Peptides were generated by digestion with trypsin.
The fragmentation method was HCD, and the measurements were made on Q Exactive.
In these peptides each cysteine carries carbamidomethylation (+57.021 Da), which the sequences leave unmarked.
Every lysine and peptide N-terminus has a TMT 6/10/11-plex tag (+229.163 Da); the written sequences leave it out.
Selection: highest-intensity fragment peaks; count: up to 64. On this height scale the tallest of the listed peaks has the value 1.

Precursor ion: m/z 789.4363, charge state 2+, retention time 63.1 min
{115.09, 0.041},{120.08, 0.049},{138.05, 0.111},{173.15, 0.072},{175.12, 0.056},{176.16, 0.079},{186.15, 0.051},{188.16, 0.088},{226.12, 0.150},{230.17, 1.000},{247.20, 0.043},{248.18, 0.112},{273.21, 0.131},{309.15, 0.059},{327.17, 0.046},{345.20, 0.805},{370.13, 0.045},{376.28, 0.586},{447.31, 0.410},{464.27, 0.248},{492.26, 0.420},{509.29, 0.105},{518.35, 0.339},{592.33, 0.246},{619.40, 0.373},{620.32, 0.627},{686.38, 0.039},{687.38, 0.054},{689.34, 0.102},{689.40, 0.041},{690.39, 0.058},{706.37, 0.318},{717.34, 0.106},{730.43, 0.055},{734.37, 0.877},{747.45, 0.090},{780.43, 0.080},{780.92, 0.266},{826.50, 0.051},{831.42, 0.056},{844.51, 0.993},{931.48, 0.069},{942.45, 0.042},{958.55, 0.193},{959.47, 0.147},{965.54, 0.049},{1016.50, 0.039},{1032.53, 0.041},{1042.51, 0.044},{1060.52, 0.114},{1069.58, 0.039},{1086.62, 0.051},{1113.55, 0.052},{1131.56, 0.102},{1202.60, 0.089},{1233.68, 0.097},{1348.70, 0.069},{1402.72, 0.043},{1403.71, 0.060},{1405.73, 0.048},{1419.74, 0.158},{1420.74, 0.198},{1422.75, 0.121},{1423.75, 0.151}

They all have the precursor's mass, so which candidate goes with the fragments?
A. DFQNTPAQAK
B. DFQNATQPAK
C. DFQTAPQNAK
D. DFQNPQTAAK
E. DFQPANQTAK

Answer: D

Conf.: near certain, 99%
Peaks accounted for:
y1	376.28
y2	447.31
y3	518.35
y4	619.40
y5	747.45
y6	844.51
y7	958.55
y8	1086.62
y9	1233.68
b1	345.20
b2	492.26
b3	620.32
b4	734.37
b5	831.42
b6	959.47
b7	1060.52
b8	1131.56
b9	1202.60
y5-NH3	730.43
y6-H2O	826.50
y8-NH3	1069.58
b4-NH3	717.34
b6-NH3	942.45
b7-H2O	1042.51
b8-H2O	1113.55
a2	464.27
a3	592.33
a4	706.37
a6	931.48
a7	1032.53
precursor-H2O²⁺	780.43
precursor-NH3²⁺	780.92
internal-PQ	226.12
internal-PQT-H2O	309.15
internal-PQT	327.17
imm(F)	120.08
intact tag	230.17